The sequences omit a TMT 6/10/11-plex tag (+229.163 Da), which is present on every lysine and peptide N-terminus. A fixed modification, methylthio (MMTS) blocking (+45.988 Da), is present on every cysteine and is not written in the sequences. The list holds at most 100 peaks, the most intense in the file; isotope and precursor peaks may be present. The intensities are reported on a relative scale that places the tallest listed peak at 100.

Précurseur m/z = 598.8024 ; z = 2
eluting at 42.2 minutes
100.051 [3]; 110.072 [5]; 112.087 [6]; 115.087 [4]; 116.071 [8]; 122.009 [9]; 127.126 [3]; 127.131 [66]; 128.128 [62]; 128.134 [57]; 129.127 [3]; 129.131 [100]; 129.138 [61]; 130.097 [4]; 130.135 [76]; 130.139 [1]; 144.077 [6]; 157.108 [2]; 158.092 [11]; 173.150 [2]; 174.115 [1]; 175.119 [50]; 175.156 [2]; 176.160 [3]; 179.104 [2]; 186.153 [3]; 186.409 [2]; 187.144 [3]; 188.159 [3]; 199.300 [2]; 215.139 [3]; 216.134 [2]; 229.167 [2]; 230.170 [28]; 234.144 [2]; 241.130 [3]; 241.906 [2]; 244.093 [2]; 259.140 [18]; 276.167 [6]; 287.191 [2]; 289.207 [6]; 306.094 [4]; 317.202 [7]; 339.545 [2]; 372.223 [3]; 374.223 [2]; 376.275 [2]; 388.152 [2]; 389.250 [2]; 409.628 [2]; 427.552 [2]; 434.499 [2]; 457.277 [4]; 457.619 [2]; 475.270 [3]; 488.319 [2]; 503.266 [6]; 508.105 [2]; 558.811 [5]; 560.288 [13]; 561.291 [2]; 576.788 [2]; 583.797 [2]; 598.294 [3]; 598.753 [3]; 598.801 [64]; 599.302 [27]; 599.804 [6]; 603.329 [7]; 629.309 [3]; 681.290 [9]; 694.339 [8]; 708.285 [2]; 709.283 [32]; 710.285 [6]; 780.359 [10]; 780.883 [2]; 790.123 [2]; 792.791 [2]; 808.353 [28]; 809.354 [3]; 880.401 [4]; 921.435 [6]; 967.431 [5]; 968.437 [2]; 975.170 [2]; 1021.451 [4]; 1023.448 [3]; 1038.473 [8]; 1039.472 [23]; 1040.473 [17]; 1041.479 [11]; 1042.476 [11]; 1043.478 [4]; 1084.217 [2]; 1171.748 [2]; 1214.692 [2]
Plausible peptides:
1. SGEGCVITR | 0.99
Chemical formula: C45[13C]4H86N13[15N]O16S2
Bond coverage: 8 of 8
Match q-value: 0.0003
Neutral mass: 1195.590 Da
Interpreted peaks: immonium R-NH3 = 112.087 | reporter = 127.126 | reporter = 127.131 | reporter = 128.128 | reporter = 128.134 | reporter = 129.127 | reporter = 129.131 | reporter = 129.138 | reporter = 130.135 | reporter = 130.139 | y1-H2O = 157.108 | y1-NH3 = 158.092 | y1 = 175.119 | internal IT-CO = 187.144 | internal IT = 215.139 | tag ion = 230.170 | internal GEG = 244.093 | y2-NH3 = 259.140 | y2 = 276.167 | a1 = 289.207 | internal GCV = 306.094 | b1 = 317.202 | y3-NH3 = 372.223 | b2 = 374.223 | y3 = 389.250 | a3 = 475.270 | y4 = 488.319 | b3 = 503.266 | b4 = 560.288 | b4 13C = 561.291 | precursor++ = 598.801 | precursor++ 13C = 599.302 | precursor++ 13C2 = 599.804 | a5 = 681.290 | y6 = 694.339 | b5 = 709.283 | b5 13C = 710.285 | a6 = 780.359 | b6 = 808.353 | b6 13C = 809.354 | y8 = 880.401 | b7 = 921.435

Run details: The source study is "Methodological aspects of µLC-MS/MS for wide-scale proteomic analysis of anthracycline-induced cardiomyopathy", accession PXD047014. Material from Oryctolagus cuniculus was analysed. Conditions of this sample: strain: New Zealand White; material: left ventricular myocardium; tmt channels: daunorubicin-treated and saline control, 3 animals each. For digestion, trypsin was used. The mass spectrometer used was Q Exactive, with HCD as the fragmentation method.